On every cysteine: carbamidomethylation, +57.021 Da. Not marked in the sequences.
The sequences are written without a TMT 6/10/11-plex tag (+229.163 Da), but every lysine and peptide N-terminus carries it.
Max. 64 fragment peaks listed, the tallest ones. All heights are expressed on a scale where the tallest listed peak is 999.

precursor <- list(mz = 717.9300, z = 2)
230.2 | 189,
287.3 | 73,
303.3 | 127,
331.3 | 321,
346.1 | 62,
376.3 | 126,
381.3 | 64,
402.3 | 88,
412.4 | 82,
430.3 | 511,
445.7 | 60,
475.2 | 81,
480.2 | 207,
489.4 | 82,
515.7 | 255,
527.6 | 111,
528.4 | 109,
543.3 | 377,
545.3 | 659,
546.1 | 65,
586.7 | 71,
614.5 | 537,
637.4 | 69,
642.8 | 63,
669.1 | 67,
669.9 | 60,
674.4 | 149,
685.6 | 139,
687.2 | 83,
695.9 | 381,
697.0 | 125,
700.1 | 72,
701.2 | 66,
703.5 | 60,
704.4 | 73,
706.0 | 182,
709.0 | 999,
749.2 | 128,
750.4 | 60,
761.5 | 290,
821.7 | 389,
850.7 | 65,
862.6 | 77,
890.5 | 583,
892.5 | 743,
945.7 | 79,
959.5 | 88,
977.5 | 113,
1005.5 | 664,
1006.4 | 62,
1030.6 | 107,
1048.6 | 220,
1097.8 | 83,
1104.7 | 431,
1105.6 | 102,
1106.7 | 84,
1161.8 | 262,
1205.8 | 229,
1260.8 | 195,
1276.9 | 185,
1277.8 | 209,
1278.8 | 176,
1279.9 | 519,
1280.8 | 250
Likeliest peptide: TVIAFESAIVR, probability 99%
Modifications: only the fixed ones; Calculated monoisotopic mass: 1433.8445 Da; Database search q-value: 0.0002; Protein match: Coatomer subunit beta' (PAPYR_10407, A0ABQ9YMM1); Protein positions: 770-780; Protein's organism: Paratrimastix pyriformis
Ion assignments:
a1	303.3
b1	331.3
a2	402.3
b2-H2O	412.4
b2	430.3
b3	543.3
y5	545.3
y5 M+1	546.1
b4	614.5
y6	674.4
parent-H2O++	709.0
b5	761.5
y7	821.7
a6	862.6
b6	890.5
y8	892.5
b7-H2O	959.5
b7	977.5
y9	1005.5
y9 M+1	1006.4
b8-H2O	1030.6
b8	1048.6
y10	1104.7
y10 M+1	1105.6
b9	1161.8
b10	1260.8

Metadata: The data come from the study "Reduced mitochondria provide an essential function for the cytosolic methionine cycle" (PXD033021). The sample was taken from Paratrimastix pyriformis. Conditions of this sample: material: cells; tmt channels: differential centrifugation subcellular fractions (LOPIT). Cleavage enzyme: trypsin. Peptides were fragmented with CID and the spectra were recorded on Orbitrap Fusion. Low-resolution MS/MS; allow 0.5 m/z on fragment masses.